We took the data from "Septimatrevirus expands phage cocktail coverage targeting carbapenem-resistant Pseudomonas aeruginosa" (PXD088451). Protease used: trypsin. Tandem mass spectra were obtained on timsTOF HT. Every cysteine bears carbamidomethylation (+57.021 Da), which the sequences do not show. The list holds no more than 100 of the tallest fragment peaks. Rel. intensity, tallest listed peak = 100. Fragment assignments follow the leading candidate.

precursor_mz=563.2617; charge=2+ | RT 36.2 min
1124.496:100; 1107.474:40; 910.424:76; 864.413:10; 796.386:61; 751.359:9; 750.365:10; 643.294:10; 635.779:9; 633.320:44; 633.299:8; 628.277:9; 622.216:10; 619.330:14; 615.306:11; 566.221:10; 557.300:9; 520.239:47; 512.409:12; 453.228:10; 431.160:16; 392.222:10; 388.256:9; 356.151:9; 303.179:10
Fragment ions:
y4+: 520.24
y5+ +L: 633.32
y6+ +Y: 796.39
y7+ +N: 910.42
y5-H2O+: 615.31
First choice: TNNYLEDTR - about even, 50%; alternatively TNNYIEDTR - about even, 50%
Mass alone cannot separate the I and L versions.
Measured neutral mass: 1124.509 Da